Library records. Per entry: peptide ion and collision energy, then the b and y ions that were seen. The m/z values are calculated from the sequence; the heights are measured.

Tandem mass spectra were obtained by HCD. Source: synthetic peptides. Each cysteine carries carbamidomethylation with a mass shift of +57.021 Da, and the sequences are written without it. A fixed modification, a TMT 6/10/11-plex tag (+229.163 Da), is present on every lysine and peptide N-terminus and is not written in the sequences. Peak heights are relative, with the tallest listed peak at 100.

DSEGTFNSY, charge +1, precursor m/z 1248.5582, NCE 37
Mz:182.0812, height:2, assignment:y1
Mz:269.1132, height:3, assignment:y2
Mz:345.1971, height:100, assignment:b1
Mz:432.2292, height:55, assignment:b2
Mz:561.2718, height:88, assignment:b3
Mz:618.2932, height:81, assignment:b4
Mz:719.3409, height:67, assignment:b5
Mz:866.4093, height:19, assignment:b6
Mz:980.4523, height:25, assignment:b7
Mz:1067.4843, height:5, assignment:b8

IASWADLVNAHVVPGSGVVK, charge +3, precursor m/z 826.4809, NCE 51
Mz:343.2543, height:29, assignment:b1
Mz:376.2757, height:24, assignment:y1
Mz:414.2914, height:25, assignment:b2
Mz:475.3441, height:13, assignment:y2
Mz:501.3234, height:33, assignment:b3
Mz:574.4125, height:1, assignment:y3
Mz:631.4340, height:2, assignment:y4
Mz:687.4027, height:19, assignment:b4
Mz:718.4661, height:2, assignment:y5
Mz:758.4398, height:12, assignment:b5
Mz:775.4875, height:5, assignment:y6
Mz:872.5403, height:6, assignment:y7
Mz:873.4668, height:100, assignment:b6
Mz:986.5508, height:20, assignment:b7
Mz:1085.6193, height:4, assignment:b8
Mz:1199.6622, height:4, assignment:b9

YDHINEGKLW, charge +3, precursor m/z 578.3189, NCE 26
Mz:205.0972, height:12, assignment:y1
Mz:318.1812, height:5, assignment:y2
Mz:323.1633, height:44, assignment:b3^2
Mz:379.7054, height:30, assignment:b4^2
Mz:436.7268, height:52, assignment:b5^2
Mz:488.2767, height:10, assignment:y6^2
Mz:501.2481, height:37, assignment:b6^2
Mz:508.2605, height:18, assignment:b2
Mz:529.7589, height:7, assignment:b7^2
Mz:544.8187, height:7, assignment:y7^2
Mz:645.3194, height:100, assignment:b3
Mz:675.4391, height:8, assignment:y3
Mz:708.3878, height:13, assignment:b8^2
Mz:732.4606, height:58, assignment:y4
Mz:758.4034, height:29, assignment:b4
Mz:764.9298, height:12, assignment:b9^2
Mz:861.5032, height:37, assignment:y5
Mz:975.5461, height:76, assignment:y6
Mz:1088.6301, height:4, assignment:y7

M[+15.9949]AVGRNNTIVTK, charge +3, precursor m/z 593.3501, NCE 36
Mz:239.1653, height:1, assignment:y2^2
Mz:288.6996, height:1, assignment:y3^2
Mz:376.2757, height:39, assignment:y1
Mz:377.2056, height:8, assignment:b1
Mz:380.7205, height:6, assignment:b5^2
Mz:437.7419, height:2, assignment:b6^2
Mz:448.2427, height:5, assignment:b2
Mz:477.3234, height:82, assignment:y2
Mz:494.7634, height:3, assignment:b7^2
Mz:545.2872, height:6, assignment:b8^2
Mz:547.3112, height:11, assignment:b3
Mz:576.3918, height:100, assignment:y3
Mz:587.8589, height:5, assignment:y8^2
Mz:601.8293, height:8, assignment:b9^2
Mz:604.3326, height:4, assignment:b4
Mz:616.3696, height:13, assignment:y9^2
Mz:665.9039, height:19, assignment:y10^2
Mz:689.4759, height:38, assignment:y4
Mz:701.4224, height:76, assignment:y11^2
Mz:790.5236, height:14, assignment:y5
Mz:904.5665, height:7, assignment:y6
Mz:1018.6094, height:9, assignment:y7
Mz:1301.7197, height:1, assignment:b10